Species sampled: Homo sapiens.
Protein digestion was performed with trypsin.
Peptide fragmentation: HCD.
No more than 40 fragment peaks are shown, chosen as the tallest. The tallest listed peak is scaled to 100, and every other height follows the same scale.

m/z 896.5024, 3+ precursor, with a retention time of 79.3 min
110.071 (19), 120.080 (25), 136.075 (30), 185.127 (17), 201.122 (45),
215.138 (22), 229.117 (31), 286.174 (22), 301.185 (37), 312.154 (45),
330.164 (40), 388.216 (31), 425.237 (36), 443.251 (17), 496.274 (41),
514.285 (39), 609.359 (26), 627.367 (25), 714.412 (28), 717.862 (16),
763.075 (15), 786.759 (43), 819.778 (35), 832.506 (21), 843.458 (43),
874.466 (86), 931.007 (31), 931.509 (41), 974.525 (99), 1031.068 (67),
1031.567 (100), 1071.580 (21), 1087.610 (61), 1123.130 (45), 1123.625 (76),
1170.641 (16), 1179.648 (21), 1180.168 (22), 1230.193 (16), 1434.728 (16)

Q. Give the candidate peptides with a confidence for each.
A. EVTLALLSLPETHLVTQQPTKSPGK - 99%

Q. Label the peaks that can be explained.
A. H immonium 110.071; internal LA 185.127; a2+ 201.122; internal TL 215.138; b2+ 229.117; internal TLA 286.174; y3+ 301.185; b3-H2O+ 312.154; b3+ 330.164; y4+ 388.216; b4-H2O+ 425.237; b4+ 443.251; b5-H2O+ 496.274; b5+ 514.285; b6-H2O+ 609.359; b6+ 627.367; y7+ 714.412; y16++ 874.466; y17++ 931.007; y17++ isotope 931.509; y18++ 974.525; y19++ 1031.068; y19++ isotope 1031.567; y10+ 1071.580; y20++ 1087.610; y21++ 1123.130; y21++ isotope 1123.625; y11+ 1170.641; y23++ 1230.193

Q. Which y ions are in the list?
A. y3, y4, y7, y10, y11, y16, y17, y18, y19, y20, y21 and y23.

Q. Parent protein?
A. Nucleolar pre-ribosomal-associated protein 1 (URB1, O60287), residues 1122 to 1146.

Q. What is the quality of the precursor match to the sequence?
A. The mass error is -1.9 ppm, as the calculated m/z is 896.5041.

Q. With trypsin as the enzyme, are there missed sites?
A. 1, located after K21.